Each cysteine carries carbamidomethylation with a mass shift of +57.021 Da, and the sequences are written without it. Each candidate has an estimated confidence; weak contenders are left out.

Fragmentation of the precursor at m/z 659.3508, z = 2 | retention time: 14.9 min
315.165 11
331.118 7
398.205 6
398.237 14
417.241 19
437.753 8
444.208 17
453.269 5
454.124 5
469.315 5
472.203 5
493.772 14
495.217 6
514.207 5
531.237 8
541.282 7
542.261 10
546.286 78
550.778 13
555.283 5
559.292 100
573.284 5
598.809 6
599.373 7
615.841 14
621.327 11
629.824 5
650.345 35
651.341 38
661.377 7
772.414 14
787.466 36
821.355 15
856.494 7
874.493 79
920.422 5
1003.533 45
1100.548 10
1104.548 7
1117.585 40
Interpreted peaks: y3 +IER = 417.241 | y4 +E = 546.286 | y6 +KI = 787.466 | y7 +S = 874.493 | y7^2+ = 437.753 | y8 +E = 1003.533 | y9 +N = 1117.585 | y9^2+ = 559.292 | y10^2+ +L = 615.841 | b3 +SLN = 315.165 | b4 +E = 444.208 | b5 +S = 531.237 | b7 +KI = 772.414 | y7-H2O = 856.494 | y9-NH3 = 1100.548 | y9-NH3^2+ = 550.778 | b5-NH3 = 514.207 | precursor-H2O^2+ = 650.345
Peptide matches:
  SLNESKIEIER | 0.99
Modified residues: none
Chemical formula: C55H96N16O21
Matched intensity: 73%
Cleavages seen: 7 of 10
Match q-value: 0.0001
Protein's organism: Homo sapiens
Order not shown by the fragments: K6-I7, I9-R11
Another precursor seems to contribute: NVALVSGDTENAK/2 at m/z 659.33, with b4 = 398.237 | y8 = 821.355 | y9 = 920.422 | y11 = 1104.548

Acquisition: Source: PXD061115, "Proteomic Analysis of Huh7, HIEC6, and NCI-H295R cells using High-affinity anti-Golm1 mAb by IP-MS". Organism(s): Homo sapiens. Recorded for this sample: strain: HIEC-6; treatment: anti-Golm1 (GP73) antibody pull-down; extract: immunoprecipitation. Enzymatic digestion was performed using trypsin. Run on Bruker Daltonics timsTOF series.